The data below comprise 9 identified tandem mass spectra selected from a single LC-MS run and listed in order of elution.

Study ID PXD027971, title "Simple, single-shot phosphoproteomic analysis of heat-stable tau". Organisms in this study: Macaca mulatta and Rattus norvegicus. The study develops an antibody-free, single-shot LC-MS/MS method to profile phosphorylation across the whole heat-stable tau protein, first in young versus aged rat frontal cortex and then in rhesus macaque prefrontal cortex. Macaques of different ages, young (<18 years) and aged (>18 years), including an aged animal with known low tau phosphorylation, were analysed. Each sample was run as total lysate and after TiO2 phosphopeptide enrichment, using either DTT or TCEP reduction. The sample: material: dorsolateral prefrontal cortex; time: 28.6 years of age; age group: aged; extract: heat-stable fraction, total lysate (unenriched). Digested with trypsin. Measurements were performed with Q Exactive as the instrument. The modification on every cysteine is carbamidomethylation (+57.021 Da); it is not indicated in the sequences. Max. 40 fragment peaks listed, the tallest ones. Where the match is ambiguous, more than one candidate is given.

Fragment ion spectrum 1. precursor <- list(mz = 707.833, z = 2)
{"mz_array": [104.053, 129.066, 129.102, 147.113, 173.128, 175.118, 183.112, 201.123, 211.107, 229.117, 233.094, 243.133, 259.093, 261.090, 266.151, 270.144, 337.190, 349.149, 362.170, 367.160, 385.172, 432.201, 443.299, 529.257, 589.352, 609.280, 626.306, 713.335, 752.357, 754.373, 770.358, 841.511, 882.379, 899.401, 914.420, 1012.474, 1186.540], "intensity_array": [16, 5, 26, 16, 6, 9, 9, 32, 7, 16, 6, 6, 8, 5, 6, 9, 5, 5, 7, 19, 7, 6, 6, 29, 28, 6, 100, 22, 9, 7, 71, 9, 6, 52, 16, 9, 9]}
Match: EVSSLEGSPPPCR
Posterior probability: 0.99
Elemental formula: C58H95N17O22S
Backbone bonds with an ion: 9 of 12
Labelled peaks:
y1	175.118
a2	201.123
b2-H2O	211.107
b2	229.117
int LE	243.133
b4-H2O	385.172
y3	432.201
y4	529.257
y5-NH3	609.280
y5	626.306
y6	713.335
y7-H2O	752.357
y7	770.358
y8-NH3	882.379
y8	899.401
y9	1012.474
y11	1186.540

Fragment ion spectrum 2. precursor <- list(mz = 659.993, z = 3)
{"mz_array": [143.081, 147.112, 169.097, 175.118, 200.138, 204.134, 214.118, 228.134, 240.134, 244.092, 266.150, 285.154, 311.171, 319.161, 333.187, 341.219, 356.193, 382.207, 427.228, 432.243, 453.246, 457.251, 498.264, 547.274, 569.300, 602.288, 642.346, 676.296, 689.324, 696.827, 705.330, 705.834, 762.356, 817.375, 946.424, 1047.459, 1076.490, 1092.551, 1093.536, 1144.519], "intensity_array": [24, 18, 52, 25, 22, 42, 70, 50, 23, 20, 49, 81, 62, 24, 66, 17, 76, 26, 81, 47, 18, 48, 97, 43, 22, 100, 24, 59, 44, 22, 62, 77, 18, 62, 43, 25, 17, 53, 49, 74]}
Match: AAAAAAAAPPAPTEGASPGDSAR
Posterior probability: 0.99
Elemental formula: C82H132N26O31
Backbone bonds with an ion: 15 of 22
Protein's organism: Macaca mulatta
Labelled peaks:
b2	143.081
int AP	169.097
y1	175.118
b3	214.118
int AAP	240.134
int APP	266.150
b4	285.154
int AAAP	311.171
y3	333.187
b5	356.193
b6	427.228
b7	498.264
b8	569.300
y6	602.288
y7	689.324
y15-NH3++	696.827
y15++	705.330
y15++ isotope	705.834
y9	817.375
y10	946.424
y11	1047.459
y12	1144.519

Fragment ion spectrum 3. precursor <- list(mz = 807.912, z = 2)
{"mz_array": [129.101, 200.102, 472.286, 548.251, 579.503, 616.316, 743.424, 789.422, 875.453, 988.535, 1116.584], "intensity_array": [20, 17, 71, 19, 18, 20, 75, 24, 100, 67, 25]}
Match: AGAANNQLSTSQPSLR
Posterior probability: 0.90
Elemental formula: C65H111N23O25
Backbone bonds with an ion: 4 of 15
Labelled peaks:
b3	200.102
y4	472.286
y8	875.453
y9	988.535

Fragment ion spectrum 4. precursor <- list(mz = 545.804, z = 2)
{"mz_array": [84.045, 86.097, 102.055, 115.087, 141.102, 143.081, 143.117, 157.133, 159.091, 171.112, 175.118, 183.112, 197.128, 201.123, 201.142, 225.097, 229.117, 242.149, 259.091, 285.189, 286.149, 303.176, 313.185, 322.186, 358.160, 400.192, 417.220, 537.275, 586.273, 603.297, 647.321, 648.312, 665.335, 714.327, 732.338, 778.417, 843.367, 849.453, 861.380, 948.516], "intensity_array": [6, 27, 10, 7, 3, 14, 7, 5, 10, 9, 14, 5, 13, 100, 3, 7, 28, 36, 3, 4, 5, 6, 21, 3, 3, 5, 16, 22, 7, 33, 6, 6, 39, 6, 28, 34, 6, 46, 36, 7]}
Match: AAVAIQSQFR
Posterior probability: 0.99
Elemental formula: C48H79N15O14
Backbone bonds with an ion: 7 of 9
Labelled peaks:
immonium Q-NH3	84.045
immonium L/I	86.097
a2	115.087
b2	143.081
int AV-CO	143.117
int AV	171.112
y1	175.118
b3	242.149
a4	285.189
b4	313.185
y2	322.186
y4	537.275
y5-H2O	647.321
y5-NH3	648.312
y5	665.335
y6	778.417
y7	849.453
y8	948.516
Probably co-isolated: DLEEWNQR, 2+, precursor 545.25. Ions: b2 229.117, y2 303.176, b3 358.160, y3 417.220, y4 603.297, y5 732.338, y6 861.380

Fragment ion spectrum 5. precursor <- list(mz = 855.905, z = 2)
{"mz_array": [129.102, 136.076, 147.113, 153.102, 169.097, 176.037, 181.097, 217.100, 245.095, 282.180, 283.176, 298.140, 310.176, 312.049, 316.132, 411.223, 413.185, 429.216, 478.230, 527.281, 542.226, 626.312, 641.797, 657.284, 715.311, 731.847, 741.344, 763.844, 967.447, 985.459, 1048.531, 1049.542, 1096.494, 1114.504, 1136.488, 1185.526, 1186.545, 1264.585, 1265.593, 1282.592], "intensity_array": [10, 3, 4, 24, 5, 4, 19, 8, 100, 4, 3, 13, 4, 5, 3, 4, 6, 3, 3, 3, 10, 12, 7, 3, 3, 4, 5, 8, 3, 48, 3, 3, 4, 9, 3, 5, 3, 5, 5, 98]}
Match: LAPM[Oxidation]PAEPFDNTTYK
Posterior probability: 0.99
Elemental formula: C77H115N17O25S
Backbone bonds with an ion: 10 of 14
Protein's organism: Macaca mulatta
Labelled peaks:
y1-H2O	129.102
immonium Y	136.076
y1	147.113
int AP	169.097
int PM[Oxidation]-CO	217.100
int PM[Oxidation]	245.095
b3	282.180
int PAE	298.140
y2	310.176
int APM[Oxidation]	316.132
y3	411.223
int APM[Oxidation]P	413.185
b4	429.216
int PM[Oxidation]PAE	542.226
y5	626.312
y11++	641.797
int PAEPFD	657.284
y12++	715.311
y13-CH4SO++	731.847
y6	741.344
y13++	763.844
y8-H2O	967.447
y8	985.459
y9-H2O	1096.494
y9	1114.504
y11-H2O	1264.585
y11-H2O isotope	1265.593
y11	1282.592

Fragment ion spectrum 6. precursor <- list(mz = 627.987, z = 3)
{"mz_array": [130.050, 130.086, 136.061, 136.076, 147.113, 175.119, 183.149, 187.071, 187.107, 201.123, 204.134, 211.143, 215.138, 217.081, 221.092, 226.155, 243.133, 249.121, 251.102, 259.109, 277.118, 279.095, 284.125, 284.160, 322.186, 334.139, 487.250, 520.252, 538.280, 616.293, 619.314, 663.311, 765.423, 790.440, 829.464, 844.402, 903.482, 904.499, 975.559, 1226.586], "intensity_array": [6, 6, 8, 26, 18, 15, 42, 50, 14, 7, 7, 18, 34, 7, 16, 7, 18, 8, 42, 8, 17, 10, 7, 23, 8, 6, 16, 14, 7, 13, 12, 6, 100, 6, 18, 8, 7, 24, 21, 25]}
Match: LEGDLKGPEVDIEGPEGK
Posterior probability: 0.90
Elemental formula: C81H132N20O31
Backbone bonds with an ion: 7 of 17
Labelled peaks:
y1-NH3	130.086
y1	147.113
y2-NH3	187.107
y2	204.134
a2	215.138
b2	243.133
int GPE	284.125
y5	487.250
y6	616.293
y8	844.402
y12	1226.586

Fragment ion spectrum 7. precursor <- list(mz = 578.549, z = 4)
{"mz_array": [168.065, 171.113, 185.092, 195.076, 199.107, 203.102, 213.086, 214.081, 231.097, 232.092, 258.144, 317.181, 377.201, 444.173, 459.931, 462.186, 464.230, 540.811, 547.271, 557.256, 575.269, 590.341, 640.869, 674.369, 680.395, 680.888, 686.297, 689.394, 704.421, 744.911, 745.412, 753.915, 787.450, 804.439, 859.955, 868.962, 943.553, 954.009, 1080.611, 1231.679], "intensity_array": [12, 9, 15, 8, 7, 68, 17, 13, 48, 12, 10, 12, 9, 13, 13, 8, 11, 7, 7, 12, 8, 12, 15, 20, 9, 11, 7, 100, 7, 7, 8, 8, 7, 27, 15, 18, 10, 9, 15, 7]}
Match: TESSGIETEPTVHRLPLSTEK
Posterior probability: 0.99
Elemental formula: C98H163N27O37
Backbone bonds with an ion: 15 of 20
Labelled peaks:
int GI	171.113
int PT	199.107
a2	203.102
b2-H2O	213.086
int SSG-H2O	214.081
b2	231.097
int SSG	232.092
y2-H2O	258.144
y3	377.201
b5-H2O	444.173
y12+++	459.931
b5	462.186
y4	464.230
y9++	540.811
a6	547.271
b6-H2O	557.256
b6	575.269
y10++	590.341
y11++	640.869
y6	674.369
y12-H2O++	680.395
y12-NH3++	680.888
b7-H2O	686.297
y12++	689.394
int PTVHRL	704.421
y13-H2O++	744.911
y13-H2O++ isotope	745.412
y13++	753.915
y7	787.450
y14++	804.439
y15-H2O++	859.955
y15++	868.962
y8	943.553
y17++	954.009
y9	1080.611

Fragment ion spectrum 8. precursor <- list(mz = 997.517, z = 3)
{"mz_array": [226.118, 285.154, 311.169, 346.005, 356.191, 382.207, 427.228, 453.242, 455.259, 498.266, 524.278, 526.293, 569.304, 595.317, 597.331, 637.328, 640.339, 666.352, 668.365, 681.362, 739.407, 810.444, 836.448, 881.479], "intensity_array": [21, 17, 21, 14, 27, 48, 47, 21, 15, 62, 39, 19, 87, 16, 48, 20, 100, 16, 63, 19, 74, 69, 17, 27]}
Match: AAAAAAAAAVAAAAAPAAAATTATPATPAATAATAAQ
Posterior probability: 0.90
Elemental formula: C127H212N38O45
Backbone bonds with an ion: 9 of 36
Protein's organism: Macaca mulatta
Labelled peaks:
b4	285.154
int AAAP	311.169
b5	356.191
int PAAAA	382.207
b6	427.228
b7	498.266
b8	569.304
b9	640.339
b10	739.407
b11	810.444
b12	881.479

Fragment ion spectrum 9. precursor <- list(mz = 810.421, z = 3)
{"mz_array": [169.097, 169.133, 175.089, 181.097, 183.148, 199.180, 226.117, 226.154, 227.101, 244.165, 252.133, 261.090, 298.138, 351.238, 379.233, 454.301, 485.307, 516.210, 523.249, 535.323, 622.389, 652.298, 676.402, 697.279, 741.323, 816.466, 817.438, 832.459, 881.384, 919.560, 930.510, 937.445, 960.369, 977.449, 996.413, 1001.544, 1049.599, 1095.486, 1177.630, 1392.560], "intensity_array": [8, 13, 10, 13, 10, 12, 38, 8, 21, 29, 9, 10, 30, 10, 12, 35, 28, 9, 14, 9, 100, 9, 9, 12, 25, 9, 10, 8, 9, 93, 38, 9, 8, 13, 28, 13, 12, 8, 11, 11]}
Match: MSPEAPQPVIAMEEPTVPAPLPK
Posterior probability: 0.90
Elemental formula: C109H177N25O33S2
Backbone bonds with an ion: 8 of 22
Labelled peaks:
int AP	169.097
int PQ	226.117
y2-H2O	226.154
int PE	227.101
y2	244.165
int ME	261.090
int PEA	298.138
int PAPL	379.233
y4	454.301
b5	516.210
int PEAPQ	523.249
int PQPVI	535.323
y6	622.389
b7	741.323
y9	919.560
b9	937.445
y11	1177.630